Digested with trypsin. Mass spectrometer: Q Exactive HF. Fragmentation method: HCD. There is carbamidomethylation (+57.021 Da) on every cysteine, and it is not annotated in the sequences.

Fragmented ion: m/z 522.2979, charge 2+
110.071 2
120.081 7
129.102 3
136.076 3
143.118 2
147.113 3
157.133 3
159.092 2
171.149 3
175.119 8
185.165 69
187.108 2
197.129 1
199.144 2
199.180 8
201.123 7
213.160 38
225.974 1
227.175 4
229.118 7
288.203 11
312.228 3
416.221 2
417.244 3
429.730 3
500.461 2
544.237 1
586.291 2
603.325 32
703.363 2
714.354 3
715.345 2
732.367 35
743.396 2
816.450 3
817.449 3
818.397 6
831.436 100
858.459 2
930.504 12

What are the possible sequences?
LVVEWELR
Chance of being right: 0.99

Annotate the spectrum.
ion	m/z
imm W	159.092
VV-28 internal	171.149
y1	175.119
a2	185.165
VV internal	199.144
VE-28 internal	201.123
b2	213.160
VE internal	229.118
y2	288.203
b3	312.228
y6^2+	416.221
y3	417.244
VEWE internal	544.237
y4	603.325
y5-18	714.354
y5-17	715.345
y5	732.367
y6	831.436
y7	930.504

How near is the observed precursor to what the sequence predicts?
The calculated m/z comes out at 522.2978, for an error of +0.1 ppm.

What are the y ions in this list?
y1, y2, y3, y4, y5, y6 and y7.

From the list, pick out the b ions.
b2 and b3.

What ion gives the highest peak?
For m/z 831.436, the assignment is y6: the last 6 residues (VEWELR), charge 1+.